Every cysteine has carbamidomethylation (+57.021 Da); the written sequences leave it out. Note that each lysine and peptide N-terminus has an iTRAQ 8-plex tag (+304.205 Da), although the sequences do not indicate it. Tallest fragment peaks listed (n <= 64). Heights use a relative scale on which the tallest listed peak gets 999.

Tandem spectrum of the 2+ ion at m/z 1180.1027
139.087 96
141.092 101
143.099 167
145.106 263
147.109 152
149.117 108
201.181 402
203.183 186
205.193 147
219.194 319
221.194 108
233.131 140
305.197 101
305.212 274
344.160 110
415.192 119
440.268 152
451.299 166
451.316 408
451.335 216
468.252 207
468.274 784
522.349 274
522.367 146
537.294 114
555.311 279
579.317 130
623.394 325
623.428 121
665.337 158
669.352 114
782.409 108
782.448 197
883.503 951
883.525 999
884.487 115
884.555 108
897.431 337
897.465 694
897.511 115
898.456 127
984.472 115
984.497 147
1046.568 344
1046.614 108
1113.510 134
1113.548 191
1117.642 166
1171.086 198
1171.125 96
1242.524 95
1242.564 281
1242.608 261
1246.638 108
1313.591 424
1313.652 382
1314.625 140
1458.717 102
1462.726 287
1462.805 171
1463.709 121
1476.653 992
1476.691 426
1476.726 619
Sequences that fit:
1. YSGGLDSEEAYPYTAK (confidence 99%)
Modified residues: only the fixed ones
Chemical formula: C92[13C]14H159N23[15N]2O35
Monoisotopic mass: 2358.1841 Da
Share of listed intensity explained: 43%
Cleavages seen: 13 of 15
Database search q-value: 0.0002
Neutral mass: 2358.191 Da
Residues whose order the peaks leave open: P12-Y13
Peak assignments: 883.525 y5+; 468.274 b1+; 897.465 b6+; 1476.691 b11+; 1313.591 b10+; 451.316 y1+; 1046.568 y6+; 623.394 y3+; 1462.726 y10+; 1242.564 b9+; 555.311 b2+; 305.212 tag ion; 522.349 y2+; 1171.086 precursor-H2O++; 782.448 b5+; 1113.548 b8+; 984.497 b7+; 537.294 b2-H2O+; 669.352 b4+; 1246.638 y8+

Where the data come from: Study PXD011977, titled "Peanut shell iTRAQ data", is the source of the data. This sample is of Arachis hypogaea origin. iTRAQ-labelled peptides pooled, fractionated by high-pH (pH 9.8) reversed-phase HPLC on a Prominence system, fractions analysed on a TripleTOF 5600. Conditions of this sample: run type: fraction series; material: shell; extract: high-pH reversed-phase peptide fraction; itraq channels: mixed treatment conditions. The protease here was trypsin. Instrument used: TripleTOF 5600.